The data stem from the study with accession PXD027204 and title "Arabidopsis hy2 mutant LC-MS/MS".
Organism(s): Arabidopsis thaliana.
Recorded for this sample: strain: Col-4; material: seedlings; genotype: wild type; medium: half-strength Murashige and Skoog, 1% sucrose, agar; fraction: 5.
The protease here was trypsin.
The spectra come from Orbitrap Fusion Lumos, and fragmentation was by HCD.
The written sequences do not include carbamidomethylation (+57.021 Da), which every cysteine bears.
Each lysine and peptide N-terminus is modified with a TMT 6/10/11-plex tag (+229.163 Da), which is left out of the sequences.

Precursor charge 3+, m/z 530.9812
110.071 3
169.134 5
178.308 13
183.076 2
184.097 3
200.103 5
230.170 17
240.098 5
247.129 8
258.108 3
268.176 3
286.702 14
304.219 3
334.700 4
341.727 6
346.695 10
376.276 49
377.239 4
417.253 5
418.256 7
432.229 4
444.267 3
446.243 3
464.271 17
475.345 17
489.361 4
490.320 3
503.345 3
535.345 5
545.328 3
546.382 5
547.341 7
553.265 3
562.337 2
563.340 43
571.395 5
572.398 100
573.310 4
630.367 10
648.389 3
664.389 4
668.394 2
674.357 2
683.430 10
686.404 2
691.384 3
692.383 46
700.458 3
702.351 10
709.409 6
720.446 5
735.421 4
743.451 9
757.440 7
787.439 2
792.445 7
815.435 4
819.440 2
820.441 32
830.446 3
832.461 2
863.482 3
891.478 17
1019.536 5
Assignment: FSVEQAQPVK [99%]
PTMs: only the fixed ones | Chemical formula: C67[13C]8H121N15[15N]2O20 | Precursor error: +2.2 ppm | Intensity explained: 68% | Bond coverage: 9 of 9 | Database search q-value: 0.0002 | Observed mass: 1589.922 Da
Ion assignments:
* 572.40 = y3
* 376.28 = y1
* 692.38 = b4
* 563.34 = b3
* 820.44 = b5
* 230.17 = cleaved tag
* 475.35 = y2
* 464.27 = b2
* 891.48 = b6
* 286.70 = y3^2
* 683.43 = y4-NH3
* 792.45 = a5
* 240.10 = int. EQ-H2O
* 535.35 = a3
* 1019.54 = b7
* 200.10 = int. QA
* 377.24 = b1
* 664.39 = a4
* 545.33 = b3-H2O
* 258.11 = int. EQ
* 863.48 = a6
* 700.46 = y4